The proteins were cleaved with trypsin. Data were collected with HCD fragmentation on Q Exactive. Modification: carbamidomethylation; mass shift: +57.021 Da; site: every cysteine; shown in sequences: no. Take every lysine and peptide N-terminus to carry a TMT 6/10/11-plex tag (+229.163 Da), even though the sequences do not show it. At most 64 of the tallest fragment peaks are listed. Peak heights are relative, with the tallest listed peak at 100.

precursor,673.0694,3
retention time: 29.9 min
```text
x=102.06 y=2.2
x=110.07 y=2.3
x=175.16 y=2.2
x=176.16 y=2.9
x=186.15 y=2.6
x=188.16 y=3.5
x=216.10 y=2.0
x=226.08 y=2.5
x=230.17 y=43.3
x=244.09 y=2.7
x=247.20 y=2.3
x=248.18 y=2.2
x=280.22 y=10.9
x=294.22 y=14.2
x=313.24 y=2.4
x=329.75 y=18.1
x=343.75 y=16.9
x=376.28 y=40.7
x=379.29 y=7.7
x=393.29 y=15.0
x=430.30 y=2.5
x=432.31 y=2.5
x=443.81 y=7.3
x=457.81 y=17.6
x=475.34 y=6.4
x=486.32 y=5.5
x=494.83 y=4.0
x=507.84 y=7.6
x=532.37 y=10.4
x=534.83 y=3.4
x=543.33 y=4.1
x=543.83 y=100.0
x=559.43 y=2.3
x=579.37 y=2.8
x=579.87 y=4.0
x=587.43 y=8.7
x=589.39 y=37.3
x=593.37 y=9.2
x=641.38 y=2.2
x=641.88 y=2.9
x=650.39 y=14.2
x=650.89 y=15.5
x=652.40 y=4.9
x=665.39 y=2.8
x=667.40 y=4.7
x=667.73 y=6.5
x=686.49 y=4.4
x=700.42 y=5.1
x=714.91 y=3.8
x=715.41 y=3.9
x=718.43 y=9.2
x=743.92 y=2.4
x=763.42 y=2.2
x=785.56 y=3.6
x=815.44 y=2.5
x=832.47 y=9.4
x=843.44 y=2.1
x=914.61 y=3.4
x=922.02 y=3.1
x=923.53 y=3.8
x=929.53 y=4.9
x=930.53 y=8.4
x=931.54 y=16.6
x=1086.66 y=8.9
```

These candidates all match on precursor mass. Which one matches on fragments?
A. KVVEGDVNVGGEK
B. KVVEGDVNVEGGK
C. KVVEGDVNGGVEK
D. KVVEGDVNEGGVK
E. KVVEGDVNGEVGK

KVVEGDVNEGGVK, listed as D.

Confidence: 99%
Matched peaks: b6²⁺ (543.83) | intact tag (230.17) | y1 (376.28) | y4 (589.39) | b4²⁺ (457.81) | b2²⁺ (343.75) | y7 (931.54) | b8²⁺ isotope (650.89) | b3²⁺ (393.29) | b1²⁺ (294.22) | b8²⁺ (650.39) | y3 (532.37) | y6 (832.47) | y5 (718.43) | b7²⁺ (593.37) | b6 (1086.66) | b1 (587.43) | parent-NH3³⁺ isotope (667.73) | y2 (475.34) | b5²⁺ (486.32) | y5-H2O (700.42) | parent-NH3³⁺ (667.40) | b2 (686.49) | b9²⁺ isotope (715.41) | b9²⁺ (714.91) | b3 (785.56) | b4 (914.61) | b6-H2O²⁺ (534.83) | b8-NH3²⁺ (641.88) | int(NE) (244.09) | int(NE-H2O) (226.08) | y6-NH3 (815.44) | a1 (559.43) | E immonium (102.06) | b8-H2O²⁺ (641.38) | b11-NH3²⁺ (763.42) | int(NE-CO) (216.10)